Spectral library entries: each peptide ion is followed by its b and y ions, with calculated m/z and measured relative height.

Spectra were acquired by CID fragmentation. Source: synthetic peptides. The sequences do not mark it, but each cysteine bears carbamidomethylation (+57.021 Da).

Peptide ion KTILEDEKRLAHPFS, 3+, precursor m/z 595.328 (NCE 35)
peak 828.44 / 100 (y14²⁺)
peak 717.91 / 58 (b12²⁺)
peak 777.92 / 37 (y13²⁺)
peak 542.80 / 29 (y9²⁺)
peak 829.43 / 23 (b7)
peak 350.17 / 22 (y3)
peak 478.28 / 18 (y8²⁺)
peak 721.38 / 14 (y12²⁺)
peak 479.27 / 11 (b8²⁺)
peak 700.39 / 11 (b6)
peak 664.83 / 9 (y11²⁺)
peak 766.43 / 6 (b13²⁺)
peak 839.97 / 6 (b14²⁺)
peak 350.70 / 5 (b6²⁺)
peak 649.38 / 5 (b11²⁺)
peak 557.32 / 4 (b9²⁺)
peak 558.27 / 4 (y5)
peak 253.12 / 3 (y2)
peak 487.23 / 3 (y4)
peak 600.31 / 3 (y10²⁺)
peak 671.35 / 3 (y6)
peak 456.32 / 2 (b4)
peak 955.55 / 2 (y8)
peak 613.86 / 1 (b10²⁺)

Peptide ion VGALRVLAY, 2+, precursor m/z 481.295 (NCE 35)
peak 709.47 / 100 (b7)
peak 780.51 / 78 (b8)
peak 182.08 / 56 (y1)
peak 253.12 / 56 (y2)
peak 390.76 / 28 (b8²⁺)
peak 596.39 / 14 (b6)
peak 341.22 / 12 (b4)
peak 621.37 / 12 (y5)
peak 805.49 / 11 (y7)
peak 862.51 / 10 (y8)
peak 497.32 / 9 (b5)
peak 734.46 / 9 (y6)
peak 403.25 / 6 (y7²⁺)
peak 157.10 / 5 (b2)
peak 465.27 / 5 (y4)
peak 228.13 / 4 (b3)
peak 366.20 / 4 (y3)
peak 355.24 / 3 (b7²⁺)
peak 431.76 / 2 (y8²⁺)

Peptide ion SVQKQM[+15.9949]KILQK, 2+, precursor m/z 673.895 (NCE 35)
peak 600.84 / 100 (b10²⁺)
peak 571.32 / 75 (b5)
peak 580.84 / 75 (y9²⁺)
peak 904.53 / 75 (y7)
peak 388.26 / 62 (y3)
peak 959.53 / 62 (b8)
peak 1072.62 / 62 (b9)
peak 501.34 / 38 (y4)
peak 629.43 / 38 (y5)
peak 776.47 / 38 (y6)
peak 1032.62 / 38 (y8)
peak 275.17 / 25 (y2)
peak 315.17 / 25 (b3)
peak 516.82 / 25 (y8²⁺)
peak 630.38 / 25 (y10²⁺)
peak 846.45 / 25 (b7)
peak 536.81 / 12 (b9²⁺)
peak 718.36 / 12 (b6)
peak 1200.68 / 12 (b10)

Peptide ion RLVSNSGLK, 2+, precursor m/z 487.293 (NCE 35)
peak 827.47 / 100 (b8)
peak 714.39 / 59 (b7)
peak 657.37 / 15 (b6)
peak 147.11 / 14 (y1)
peak 570.34 / 11 (b5)
peak 317.22 / 10 (y3)
peak 369.26 / 10 (b3)
peak 404.25 / 9 (y4)
peak 260.20 / 7 (y2)
peak 605.33 / 7 (y6)
peak 817.48 / 7 (y8)
peak 228.65 / 6 (b4²⁺)
peak 456.29 / 6 (b4)
peak 414.24 / 5 (b8²⁺)
peak 704.39 / 5 (y7)
peak 329.19 / 4 (b6²⁺)
peak 270.19 / 2 (b2)
peak 357.70 / 2 (b7²⁺)
peak 518.29 / 2 (y5)

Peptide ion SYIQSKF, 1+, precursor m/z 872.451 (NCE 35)
peak 579.28 / 100 (b5)
peak 622.36 / 50 (y5)
peak 492.25 / 49 (b4)
peak 707.37 / 49 (b6)
peak 364.19 / 41 (b3)
peak 381.21 / 38 (y3)
peak 509.27 / 32 (y4)
peak 294.18 / 10 (y2)
peak 251.10 / 9 (b2)
peak 785.42 / 2 (y6)

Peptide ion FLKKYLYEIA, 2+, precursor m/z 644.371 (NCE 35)
peak 599.85 / 100 (b9²⁺)
peak 543.31 / 25 (b8²⁺)
peak 793.50 / 18 (b6)
peak 1085.60 / 18 (b8)
peak 956.56 / 14 (b7)
peak 1027.58 / 11 (y8)
peak 899.49 / 9 (y7)
peak 261.16 / 8 (b2)
peak 514.29 / 8 (y8²⁺)
peak 570.84 / 6 (y9²⁺)
peak 608.33 / 6 (y5)
peak 680.41 / 5 (b5)
peak 203.14 / 4 (y2)
peak 495.24 / 4 (y4)
peak 478.78 / 3 (b7²⁺)
peak 517.35 / 3 (b4)
peak 332.18 / 1 (y3)
peak 389.25 / 1 (b3)
peak 771.39 / 1 (y6)

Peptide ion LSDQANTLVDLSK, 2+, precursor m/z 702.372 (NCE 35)
peak 462.26 / 100 (y4)
peak 889.50 / 91 (y8)
peak 960.54 / 86 (y9)
peak 674.41 / 55 (y6)
peak 561.32 / 54 (y5)
peak 602.31 / 40 (y11²⁺)
peak 775.46 / 34 (y7)
peak 515.25 / 33 (b5)
peak 942.49 / 33 (b9)
peak 347.23 / 29 (y3)
peak 1057.52 / 25 (b10)
peak 1203.62 / 23 (y11)
peak 1170.60 / 21 (b11)
peak 645.83 / 20 (y12²⁺)
peak 234.14 / 19 (y2)
peak 444.21 / 19 (b4)
peak 843.42 / 18 (b8)
peak 1088.59 / 18 (y10)
peak 629.29 / 15 (b6)
peak 1257.63 / 13 (b12)
peak 730.34 / 11 (b7)
peak 1290.65 / 9 (y12)
peak 316.15 / 8 (b3)
peak 445.25 / 8 (y8²⁺)
peak 544.80 / 7 (y10²⁺)
peak 480.77 / 5 (y9²⁺)
peak 201.12 / 2 (b2)

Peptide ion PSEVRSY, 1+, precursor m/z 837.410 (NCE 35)
peak 524.28 / 100 (y4)
peak 569.30 / 26 (b5)
peak 656.34 / 14 (b6)
peak 413.20 / 7 (b4)
peak 314.13 / 5 (b3)
peak 425.21 / 3 (y3)
peak 653.33 / 2 (y5)
peak 740.36 / 2 (y6)
peak 269.11 / 1 (y2)

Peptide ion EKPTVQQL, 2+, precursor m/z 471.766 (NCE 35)
peak 685.39 / 100 (y6)
peak 406.22 / 34 (b7²⁺)
peak 388.22 / 31 (y3)
peak 260.16 / 16 (y2)
peak 555.31 / 9 (b5)
peak 683.37 / 9 (b6)
peak 811.43 / 8 (b7)
peak 407.25 / 6 (y7²⁺)
peak 487.29 / 4 (y4)
peak 258.14 / 3 (b2)
peak 456.25 / 3 (b4)
peak 355.20 / 2 (b3)
peak 813.48 / 2 (y7)
peak 342.19 / 1 (b6²⁺)
peak 588.34 / 1 (y5)

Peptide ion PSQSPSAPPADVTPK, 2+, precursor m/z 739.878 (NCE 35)
peak 824.45 / 100 (y8)
peak 1079.57 / 87 (y11)
peak 655.30 / 27 (b7)
peak 1166.61 / 21 (y12)
peak 400.18 / 17 (b4)
peak 1035.47 / 16 (b11)
peak 1235.59 / 14 (b13)
peak 444.28 / 9 (y4)
peak 982.52 / 8 (y10)
peak 895.49 / 7 (y9)
peak 540.29 / 6 (y11²⁺)
peak 1134.54 / 6 (b12)
peak 244.17 / 5 (y2)
peak 313.15 / 5 (b3)
peak 345.21 / 4 (y3)
peak 584.27 / 4 (b6)
peak 647.84 / 4 (y13²⁺)
peak 727.40 / 4 (y7)
peak 497.24 / 3 (b5)
peak 559.31 / 2 (y5)
peak 920.45 / 2 (b10)
peak 412.73 / 1 (y8²⁺)
peak 630.35 / 1 (y6)
peak 691.35 / 1 (y14²⁺)
peak 752.36 / 1 (b8)

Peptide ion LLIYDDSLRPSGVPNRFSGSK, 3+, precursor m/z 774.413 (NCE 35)
peak 1048.55 / 100 (y10)
peak 991.53 / 93 (y9)
peak 909.96 / 28 (y17²⁺)
peak 852.44 / 19 (y16²⁺)
peak 795.41 / 14 (y7)
peak 1104.57 / 8 (y20²⁺)
peak 892.46 / 7 (y8)
peak 227.18 / 3 (b2)
peak 446.74 / 3 (y8²⁺)
peak 616.82 / 3 (y12²⁺)
peak 694.87 / 3 (y13²⁺)
peak 751.42 / 3 (y14²⁺)
peak 1089.59 / 3 (b9)
peak 340.26 / 2 (b3)
peak 665.85 / 2 (b12²⁺)
peak 1088.06 / 2 (b20²⁺)
peak 1232.64 / 2 (y12)
peak 525.27 / 1 (y5)
peak 545.30 / 1 (b9²⁺)
peak 618.35 / 1 (b5)
peak 733.38 / 1 (b6)
peak 763.91 / 1 (b14²⁺)

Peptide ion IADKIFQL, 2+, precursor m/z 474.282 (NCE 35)
peak 408.73 / 100 (b7²⁺)
peak 763.43 / 71 (y6)
peak 816.46 / 56 (b7)
peak 688.40 / 31 (b6)
peak 185.13 / 25 (b2)
peak 407.23 / 20 (y3)
peak 541.33 / 18 (b5)
peak 834.47 / 18 (y7)
peak 260.16 / 13 (y2)
peak 428.25 / 11 (b4)
peak 417.74 / 6 (y7²⁺)
peak 300.16 / 5 (b3)
peak 520.31 / 5 (y4)
peak 648.41 / 5 (y5)
peak 382.22 / 4 (y6²⁺)
peak 344.71 / 2 (b6²⁺)